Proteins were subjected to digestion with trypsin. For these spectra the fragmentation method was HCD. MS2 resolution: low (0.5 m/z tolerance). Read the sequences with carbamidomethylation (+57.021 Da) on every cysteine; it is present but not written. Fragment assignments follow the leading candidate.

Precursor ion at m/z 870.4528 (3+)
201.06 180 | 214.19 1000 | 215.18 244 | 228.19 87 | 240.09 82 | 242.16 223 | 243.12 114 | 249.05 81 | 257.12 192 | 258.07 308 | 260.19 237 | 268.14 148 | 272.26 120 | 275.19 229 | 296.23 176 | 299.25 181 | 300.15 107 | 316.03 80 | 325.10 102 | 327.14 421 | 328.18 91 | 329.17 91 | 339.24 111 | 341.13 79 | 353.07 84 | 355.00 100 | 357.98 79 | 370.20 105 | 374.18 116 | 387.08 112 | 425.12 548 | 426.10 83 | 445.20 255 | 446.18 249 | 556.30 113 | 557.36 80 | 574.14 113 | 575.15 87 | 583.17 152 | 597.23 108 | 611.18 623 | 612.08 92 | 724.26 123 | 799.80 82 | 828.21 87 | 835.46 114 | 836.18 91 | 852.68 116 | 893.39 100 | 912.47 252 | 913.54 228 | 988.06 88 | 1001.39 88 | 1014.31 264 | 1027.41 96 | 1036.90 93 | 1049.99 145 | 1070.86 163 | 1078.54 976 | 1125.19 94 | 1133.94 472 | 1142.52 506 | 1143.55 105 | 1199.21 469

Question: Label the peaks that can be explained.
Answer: 214.19 b(2) | 257.12 y(2)-H2O | 258.07 y(2)-NH3 | 275.19 y(2) | 299.25 a(3) | 327.14 b(3) | 374.18 y(3) | 445.20 y(4) | 556.30 y(5)-H2O | 574.14 y(5) | 583.17 b(6) | 835.46 y(16)^2+ | 893.39 y(17)^2+ | 912.47 y(8) | 1014.31 y(19)^2+ | 1027.41 y(9) | 1049.99 y(20)^2+ | 1078.54 y(21)^2+ | 1142.52 y(10) | 1143.55 y(10) isotope

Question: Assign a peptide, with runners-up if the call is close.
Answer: NVIQGALEDAGSALKDDPLQEAVQK (prob. 99%)

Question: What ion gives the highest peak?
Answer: Peak at m/z 214.19, assigned b(2): the first 2 residues (NV), charge 1+.

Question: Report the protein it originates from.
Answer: Small, acid-soluble spore protein J (sspJ, Q7WY58), residues 17 to 41.

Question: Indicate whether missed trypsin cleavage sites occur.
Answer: 1 missed: after K15.

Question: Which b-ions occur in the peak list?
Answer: b2, b3 and b6.